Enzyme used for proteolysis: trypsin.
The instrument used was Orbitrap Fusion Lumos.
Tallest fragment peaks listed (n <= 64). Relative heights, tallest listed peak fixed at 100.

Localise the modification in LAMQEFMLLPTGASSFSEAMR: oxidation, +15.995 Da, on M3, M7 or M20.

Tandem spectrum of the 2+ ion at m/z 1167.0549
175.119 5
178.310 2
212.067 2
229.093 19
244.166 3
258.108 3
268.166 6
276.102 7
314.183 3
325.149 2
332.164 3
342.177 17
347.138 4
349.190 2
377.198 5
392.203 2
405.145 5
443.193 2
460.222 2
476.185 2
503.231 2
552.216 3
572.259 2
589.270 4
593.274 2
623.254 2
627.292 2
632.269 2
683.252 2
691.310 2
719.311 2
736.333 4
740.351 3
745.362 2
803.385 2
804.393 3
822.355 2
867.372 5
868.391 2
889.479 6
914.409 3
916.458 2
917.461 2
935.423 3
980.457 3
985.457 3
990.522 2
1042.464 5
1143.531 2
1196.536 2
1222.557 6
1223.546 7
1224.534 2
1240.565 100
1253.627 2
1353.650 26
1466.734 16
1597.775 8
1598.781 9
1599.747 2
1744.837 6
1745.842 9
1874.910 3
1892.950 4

site: M3 | peptide: LAM(ox)QEFMLLPTGASSFSEAMR. M3, not M7, is consistent with b5 at 589.270, y15 at 1597.775 and y16 at 1744.837. A fit to y12 at 1240.565, y13 at 1353.650 and y14 at 1466.734 is obtained with M3 and not with M20.

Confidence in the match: confident, 99%
Matched peaks:
* 175.119 = y1
* 258.108 = int(QE)
* 268.166 = b3-CH4SO
* 276.102 = int(M(ox)Q)
* 332.164 = b3
* 347.138 = int(AM(ox)Q)
* 377.198 = y3
* 392.203 = int(FML)
* 405.145 = int(M(ox)QE)
* 443.193 = b4-NH3
* 460.222 = b4
* 476.185 = int(AM(ox)QE)
* 552.216 = int(M(ox)QEF)
* 572.259 = y11++
* 589.270 = b5
* 593.274 = y5
* 719.311 = b6-NH3
* 736.333 = b6
* 740.351 = y6
* 867.372 = b7
* 914.409 = y8
* 916.458 = b8-CH4SO
* 917.461 = b8-CH4SO iso1
* 980.457 = b8
* 985.457 = y9
* 1042.464 = y10
* 1222.557 = y12-H2O
* 1223.546 = y12-NH3
* 1240.565 = y12
* 1353.650 = y13
* 1466.734 = y14
* 1597.775 = y15
* 1598.781 = y15 iso1
* 1744.837 = y16
* 1745.842 = y16 iso1